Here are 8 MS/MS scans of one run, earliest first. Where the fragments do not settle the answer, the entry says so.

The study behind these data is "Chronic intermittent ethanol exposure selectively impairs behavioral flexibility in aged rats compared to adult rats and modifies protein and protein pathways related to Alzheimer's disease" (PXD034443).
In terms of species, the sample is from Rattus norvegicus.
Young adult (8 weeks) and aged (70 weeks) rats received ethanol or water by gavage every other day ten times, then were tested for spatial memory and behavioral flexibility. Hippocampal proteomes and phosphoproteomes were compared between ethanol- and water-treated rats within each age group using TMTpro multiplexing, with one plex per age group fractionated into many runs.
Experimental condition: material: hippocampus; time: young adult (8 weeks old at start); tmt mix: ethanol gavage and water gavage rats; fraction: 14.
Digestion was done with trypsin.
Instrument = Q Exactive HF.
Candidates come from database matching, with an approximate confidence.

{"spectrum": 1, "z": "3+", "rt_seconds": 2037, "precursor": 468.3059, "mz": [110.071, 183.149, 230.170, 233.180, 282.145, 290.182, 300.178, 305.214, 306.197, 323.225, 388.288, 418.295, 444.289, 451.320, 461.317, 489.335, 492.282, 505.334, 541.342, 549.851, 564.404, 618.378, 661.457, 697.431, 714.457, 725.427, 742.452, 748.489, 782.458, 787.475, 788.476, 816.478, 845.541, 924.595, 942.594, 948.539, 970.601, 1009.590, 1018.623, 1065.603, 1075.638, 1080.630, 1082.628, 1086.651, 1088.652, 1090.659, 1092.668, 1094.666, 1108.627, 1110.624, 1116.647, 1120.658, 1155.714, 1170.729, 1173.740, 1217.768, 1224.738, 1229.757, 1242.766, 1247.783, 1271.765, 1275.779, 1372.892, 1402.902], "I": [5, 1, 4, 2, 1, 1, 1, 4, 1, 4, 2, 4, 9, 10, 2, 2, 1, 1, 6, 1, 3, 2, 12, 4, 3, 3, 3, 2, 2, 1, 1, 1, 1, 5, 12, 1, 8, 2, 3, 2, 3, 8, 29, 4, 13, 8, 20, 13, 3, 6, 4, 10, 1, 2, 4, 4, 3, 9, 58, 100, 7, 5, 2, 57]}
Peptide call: (+304.21)-RPPSPIK(+304.21)
Confidence: 0.80
Also possible: (+304.21)-RPPSPLK(+304.21) [0.10]
I/L variants: identical fragment masses.
Fragment ions, assuming the first: {"p": 1402.90, "y6": 942.59, "y3": 661.46, "y1": 451.32, "b2-17": 541.34, "cleaved tag": 305.21, "y2": 564.40, "b4-17": 725.43, "b4": 742.45, "a4": 714.46, "y4": 748.49, "b1": 461.32, "y5": 845.54}

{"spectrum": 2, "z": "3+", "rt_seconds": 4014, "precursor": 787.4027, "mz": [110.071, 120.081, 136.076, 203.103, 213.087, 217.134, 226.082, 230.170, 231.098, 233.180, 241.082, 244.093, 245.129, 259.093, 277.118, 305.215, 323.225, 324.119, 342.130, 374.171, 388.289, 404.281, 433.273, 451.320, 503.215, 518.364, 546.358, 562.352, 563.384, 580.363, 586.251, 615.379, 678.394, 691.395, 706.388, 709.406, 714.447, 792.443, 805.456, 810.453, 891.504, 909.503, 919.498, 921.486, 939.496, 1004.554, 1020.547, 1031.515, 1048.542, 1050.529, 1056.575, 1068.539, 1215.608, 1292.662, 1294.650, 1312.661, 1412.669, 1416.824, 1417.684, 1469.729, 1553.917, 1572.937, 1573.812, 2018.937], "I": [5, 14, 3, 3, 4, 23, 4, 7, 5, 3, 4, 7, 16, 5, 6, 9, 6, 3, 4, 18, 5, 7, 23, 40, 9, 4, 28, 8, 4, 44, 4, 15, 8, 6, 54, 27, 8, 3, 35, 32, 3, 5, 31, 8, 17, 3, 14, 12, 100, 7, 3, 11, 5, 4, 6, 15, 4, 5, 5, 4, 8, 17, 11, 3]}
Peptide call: (+304.21)-QLC(+57.02)VNEPFEETEEK(+304.21)
Confidence: 0.99
Also possible: none close
Theoretical neutral mass: 2359.1863 Da; Precursor error: -0.0 ppm; Share of listed intensity explained: 82%; Order not shown by the fragments: none
Fragment ions: {"b6": 1048.54, "b3": 706.39, "y2": 580.36, "y1": 451.32, "b4": 805.46, "y4": 810.45, "b5": 919.50, "b2": 546.36, "y3": 709.41, "PF-28 internal": 217.13, "b1": 433.27, "EPF internal": 374.17, "y5": 939.50, "PF internal": 245.13, "y8": 1312.66, "a6": 1020.55, "immonium F": 120.08, "b6-17": 1031.52, "y6": 1068.54, "EPFE internal": 503.22, "cleaved tag": 305.22, "a3": 678.39, "y2-18": 562.35, "y5-18": 921.49, "y6-18": 1050.53, "NE internal": 244.09, "y8-18": 1294.65, "y3-18": 691.40, "FE internal": 277.12, "y7": 1215.61, "ET internal": 231.10, "EE internal": 259.09, "NE-18 internal": 226.08, "ET-18 internal": 213.09, "b8": 1292.66, "EE-18 internal": 241.08, "a2": 518.36, "a5": 891.50, "y4-18": 792.44, "ET-28 internal": 203.10}

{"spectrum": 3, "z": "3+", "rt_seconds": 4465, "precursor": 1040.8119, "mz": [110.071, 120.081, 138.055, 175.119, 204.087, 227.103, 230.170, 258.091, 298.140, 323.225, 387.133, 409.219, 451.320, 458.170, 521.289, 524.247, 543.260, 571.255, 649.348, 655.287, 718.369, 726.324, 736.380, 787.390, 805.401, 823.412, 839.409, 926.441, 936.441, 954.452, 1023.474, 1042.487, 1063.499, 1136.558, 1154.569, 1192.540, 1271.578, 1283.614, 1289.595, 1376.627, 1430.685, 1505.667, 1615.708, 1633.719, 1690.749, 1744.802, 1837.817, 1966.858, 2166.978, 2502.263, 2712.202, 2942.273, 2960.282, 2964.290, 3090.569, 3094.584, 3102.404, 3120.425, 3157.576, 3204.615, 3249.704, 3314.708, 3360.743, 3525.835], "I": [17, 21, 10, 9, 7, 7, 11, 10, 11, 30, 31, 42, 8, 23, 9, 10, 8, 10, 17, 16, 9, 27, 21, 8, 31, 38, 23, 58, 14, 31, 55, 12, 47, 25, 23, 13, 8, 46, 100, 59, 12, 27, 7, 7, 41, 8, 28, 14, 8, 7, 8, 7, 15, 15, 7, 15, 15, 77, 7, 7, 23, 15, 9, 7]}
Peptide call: (+304.21)-SEQSSMSIEFGQESPEHSLAMDFSR
Confidence: 0.99
Also possible: none close
Theoretical neutral mass: 3119.4137 Da; Precursor error: +0.1 ppm; Share of listed intensity explained: 75%; Order not shown by the fragments: S1-E2, S7-I8, F23-S24
Fragment ions: {"y11": 1289.60, "p": 3120.43, "y12": 1376.63, "y8": 926.44, "b7-18": 1023.47, "y9": 1063.50, "b9": 1283.61, "y3": 409.22, "y15": 1690.75, "b5": 823.41, "b6": 954.45, "b5-18": 805.40, "y16": 1837.82, "y13": 1505.67, "y6": 726.32, "b8-18": 1136.56, "b8": 1154.57, "y7": 839.41, "b4": 736.38, "immonium F": 120.08, "b3": 649.35, "immonium H": 110.07, "y5": 655.29, "y17": 1966.86, "b6-18": 936.44, "y10": 1192.54, "b10": 1430.69, "y4": 524.25, "b4-18": 718.37, "y1": 175.12, "b2": 521.29, "b22": 2712.20, "y11-18": 1271.58, "y19": 2166.98, "b13": 1744.80, "y14-18": 1615.71, "PE internal": 227.10, "y14": 1633.72}

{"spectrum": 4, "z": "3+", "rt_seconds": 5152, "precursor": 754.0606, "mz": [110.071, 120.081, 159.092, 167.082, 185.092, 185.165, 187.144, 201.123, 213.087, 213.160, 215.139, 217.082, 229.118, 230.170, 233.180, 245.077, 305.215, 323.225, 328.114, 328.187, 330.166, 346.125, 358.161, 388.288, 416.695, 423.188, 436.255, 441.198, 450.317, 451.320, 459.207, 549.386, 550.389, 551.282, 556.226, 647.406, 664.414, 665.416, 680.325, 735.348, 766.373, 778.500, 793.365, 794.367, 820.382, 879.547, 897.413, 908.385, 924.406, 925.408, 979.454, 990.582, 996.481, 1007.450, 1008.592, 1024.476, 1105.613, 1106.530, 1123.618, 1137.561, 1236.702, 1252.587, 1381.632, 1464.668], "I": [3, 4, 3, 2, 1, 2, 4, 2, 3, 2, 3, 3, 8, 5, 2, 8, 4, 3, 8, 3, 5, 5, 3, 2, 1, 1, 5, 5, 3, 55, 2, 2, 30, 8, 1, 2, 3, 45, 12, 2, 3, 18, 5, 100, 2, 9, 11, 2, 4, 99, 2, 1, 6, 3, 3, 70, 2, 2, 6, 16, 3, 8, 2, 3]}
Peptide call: (+304.21)-MDENMVIDETLDVK(+304.21)
Confidence: 0.99
Also possible: none close
Theoretical neutral mass: 2259.1624 Da; Precursor error: -1.1 ppm; Share of listed intensity explained: 90%; Order not shown by the fragments: none
Fragment ions: {"b4": 794.37, "b5": 925.41, "b6": 1024.48, "y1": 451.32, "y3": 665.42, "y2": 550.39, "y4": 778.50, "b7": 1137.56, "b3": 680.33, "a5": 897.41, "y5": 879.55, "b2": 551.28, "DET-18 internal": 328.11, "b8": 1252.59, "DE internal": 245.08, "ID internal": 229.12, "y7": 1123.62, "a6": 996.48, "b1": 436.26, "TLD internal": 330.17, "DET internal": 346.13, "TL-28 internal": 187.14, "cleaved tag": 305.22, "y8": 1236.70, "a4": 766.37, "IDE internal": 358.16, "VID internal": 328.19, "b10-18": 1464.67, "b6-17": 1007.45, "y6": 1008.59, "DE-28 internal": 217.08, "TL internal": 215.14, "ID-28 internal": 201.12, "b9": 1381.63, "y7-18": 1105.61, "IDET internal": 459.21, "y3-18": 647.41, "b5-17": 908.39, "VI-28 internal": 185.17, "VI internal": 213.16, "y6-18": 990.58}

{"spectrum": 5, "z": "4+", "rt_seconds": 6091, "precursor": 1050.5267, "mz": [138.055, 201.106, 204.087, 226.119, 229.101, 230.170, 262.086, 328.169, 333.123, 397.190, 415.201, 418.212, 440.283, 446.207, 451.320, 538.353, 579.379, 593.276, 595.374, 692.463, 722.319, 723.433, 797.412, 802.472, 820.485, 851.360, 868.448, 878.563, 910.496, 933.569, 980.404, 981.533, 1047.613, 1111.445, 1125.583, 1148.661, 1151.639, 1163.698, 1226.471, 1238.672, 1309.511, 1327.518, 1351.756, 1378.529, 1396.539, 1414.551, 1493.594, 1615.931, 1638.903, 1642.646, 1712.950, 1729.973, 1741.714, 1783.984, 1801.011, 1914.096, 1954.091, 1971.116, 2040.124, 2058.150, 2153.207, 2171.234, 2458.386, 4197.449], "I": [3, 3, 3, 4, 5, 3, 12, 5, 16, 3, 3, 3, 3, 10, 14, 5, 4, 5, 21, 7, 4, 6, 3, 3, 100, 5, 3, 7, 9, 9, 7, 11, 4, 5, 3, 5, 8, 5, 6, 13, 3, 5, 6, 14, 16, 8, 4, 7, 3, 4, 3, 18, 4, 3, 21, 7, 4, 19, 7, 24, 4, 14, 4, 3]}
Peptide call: (+304.21)-NM(+15.99)ALFEEEMDTSPMVSSLLSGLANYTNLPQGSK(+304.21)
Confidence: 0.45
Also possible: (+304.21)-NMALFEEEM(+15.99)DTSPMVSSLLSGLANYTNLPQGSK(+304.21) [0.25]; (+304.21)-NMALFEEEMDTSPM(+15.99)VSSLLSGLANYTNLPQGSK(+304.21) [0.20]
The site of the modification is ambiguous.
Fragment ions, assuming the first: {"y5": 820.49, "y3": 595.37, "y1": 451.32, "y6": 933.57, "y4": 723.43, "y8": 1148.66, "y2": 538.35, "PMV internal": 328.17, "y7": 1047.61, "SPMV internal": 415.20, "y5-18": 802.47}

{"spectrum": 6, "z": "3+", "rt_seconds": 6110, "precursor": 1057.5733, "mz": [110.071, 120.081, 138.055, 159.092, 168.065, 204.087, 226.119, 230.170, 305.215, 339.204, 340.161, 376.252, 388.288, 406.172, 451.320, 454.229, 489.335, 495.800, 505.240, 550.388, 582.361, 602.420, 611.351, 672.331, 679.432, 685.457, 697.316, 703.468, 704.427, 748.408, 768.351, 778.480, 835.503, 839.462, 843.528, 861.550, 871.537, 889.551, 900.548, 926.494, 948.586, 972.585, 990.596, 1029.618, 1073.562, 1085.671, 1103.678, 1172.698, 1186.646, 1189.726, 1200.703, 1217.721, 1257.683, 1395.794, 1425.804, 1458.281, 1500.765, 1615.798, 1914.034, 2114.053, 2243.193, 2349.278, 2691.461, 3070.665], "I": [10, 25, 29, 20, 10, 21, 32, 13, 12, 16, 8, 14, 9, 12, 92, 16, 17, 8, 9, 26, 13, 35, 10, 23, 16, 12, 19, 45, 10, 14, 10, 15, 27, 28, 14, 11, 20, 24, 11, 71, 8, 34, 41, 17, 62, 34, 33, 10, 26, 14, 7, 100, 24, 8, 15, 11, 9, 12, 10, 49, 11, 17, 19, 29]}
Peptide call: (+304.21)-ALLTWTLNPQIDNEALFSC(+57.02)EVK(+304.21)
Confidence: 0.99
Also possible: none close
Theoretical neutral mass: 3169.6979 Da; Precursor error: +0.1 ppm; Share of listed intensity explained: 69%; Order not shown by the fragments: P9-I11, N13-E14
Fragment ions: {"b8": 1217.72, "y1": 451.32, "y5": 926.49, "y6": 1073.56, "b4": 703.47, "b6": 990.60, "b3": 602.42, "b7-18": 1085.67, "b6-18": 972.59, "b7": 1103.68, "PQ internal": 226.12, "y4": 839.46, "y7": 1186.65, "y2": 550.39, "immonium F": 120.08, "b5": 889.55, "y8": 1257.68, "b5-18": 871.54, "immonium W": 159.09, "PQIDNE internal": 697.32, "b2": 489.34, "y3": 679.43, "PQI internal": 339.20, "PQID internal": 454.23, "b10-17": 1425.80, "a8": 1189.73, "b1": 376.25, "y11": 1615.80, "cleaved tag": 305.22, "b4-18": 685.46, "a5": 861.55, "b14": 1914.03, "y10": 1500.77, "NPQ internal": 340.16, "b8-17": 1200.70}

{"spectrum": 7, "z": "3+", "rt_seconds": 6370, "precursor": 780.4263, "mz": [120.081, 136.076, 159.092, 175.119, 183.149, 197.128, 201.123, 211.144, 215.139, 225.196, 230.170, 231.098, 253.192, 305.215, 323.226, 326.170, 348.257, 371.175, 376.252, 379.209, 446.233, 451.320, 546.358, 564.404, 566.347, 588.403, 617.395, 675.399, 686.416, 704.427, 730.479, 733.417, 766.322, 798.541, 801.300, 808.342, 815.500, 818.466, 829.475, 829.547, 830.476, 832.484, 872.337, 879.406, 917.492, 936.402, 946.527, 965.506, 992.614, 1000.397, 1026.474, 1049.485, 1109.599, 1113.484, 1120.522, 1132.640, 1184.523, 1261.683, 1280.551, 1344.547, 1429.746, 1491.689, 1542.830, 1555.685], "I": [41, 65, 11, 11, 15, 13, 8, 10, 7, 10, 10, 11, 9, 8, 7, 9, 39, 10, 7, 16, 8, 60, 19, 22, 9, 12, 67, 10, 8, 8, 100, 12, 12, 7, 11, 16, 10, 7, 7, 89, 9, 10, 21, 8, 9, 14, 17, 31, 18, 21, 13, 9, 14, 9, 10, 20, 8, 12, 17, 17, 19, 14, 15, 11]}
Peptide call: (+304.21)-ANLTNM(+15.99)LESVMAELTLLR
Confidence: 0.90
Also possible: none close
Theoretical neutral mass: 2338.2561 Da; Precursor error: +0.4 ppm; Share of listed intensity explained: 14%; Order not shown by the fragments: N2-T4, S9-M11, A12-L17
Fragment ions: {"a1": 348.26, "b6": 965.51, "y10": 1132.64, "y11": 1261.68, "y1": 175.12, "y7": 815.50, "b4-18": 686.42, "b4": 704.43, "cleaved tag": 305.22, "b5": 818.47, "b1": 376.25}

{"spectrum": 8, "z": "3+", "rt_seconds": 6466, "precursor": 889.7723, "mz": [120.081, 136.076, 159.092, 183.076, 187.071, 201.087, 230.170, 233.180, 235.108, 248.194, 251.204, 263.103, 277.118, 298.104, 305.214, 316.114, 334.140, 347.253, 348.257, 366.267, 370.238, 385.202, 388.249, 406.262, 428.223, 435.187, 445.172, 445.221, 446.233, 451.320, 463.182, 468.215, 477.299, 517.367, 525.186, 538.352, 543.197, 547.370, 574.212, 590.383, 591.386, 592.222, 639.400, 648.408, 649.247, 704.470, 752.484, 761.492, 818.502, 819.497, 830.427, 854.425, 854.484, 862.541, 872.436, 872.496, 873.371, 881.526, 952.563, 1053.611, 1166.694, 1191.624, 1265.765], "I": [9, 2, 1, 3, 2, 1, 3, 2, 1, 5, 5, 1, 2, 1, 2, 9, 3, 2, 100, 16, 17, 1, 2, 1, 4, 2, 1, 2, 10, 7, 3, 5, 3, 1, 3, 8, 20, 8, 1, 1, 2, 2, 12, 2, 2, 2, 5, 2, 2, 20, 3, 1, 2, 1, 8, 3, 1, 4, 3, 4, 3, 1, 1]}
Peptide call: (+42.01)-SADFEGYEQDFAVLTAEITSK(+304.21)
Confidence: 0.99
Also possible: none close
Theoretical neutral mass: 2666.2924 Da; Precursor error: +1.0 ppm; Share of listed intensity explained: 24%; Order not shown by the fragments: S1-A2, Y7-A12
Fragment ions: {"y3": 639.40, "immonium F": 120.08, "b3": 316.11, "y2": 538.35, "y1": 451.32, "y4": 752.48, "y5": 881.53, "y7": 1053.61, "b4": 463.18, "y6": 952.56, "b2-18": 183.08, "y8": 1166.69, "ADF internal": 334.14, "b6": 649.25, "cleaved tag": 305.21, "b5": 592.22, "immonium Y": 136.08, "a4": 435.19, "b4-18": 445.17, "y9": 1265.77, "b2": 201.09, "b3-18": 298.10, "b5-18": 574.21}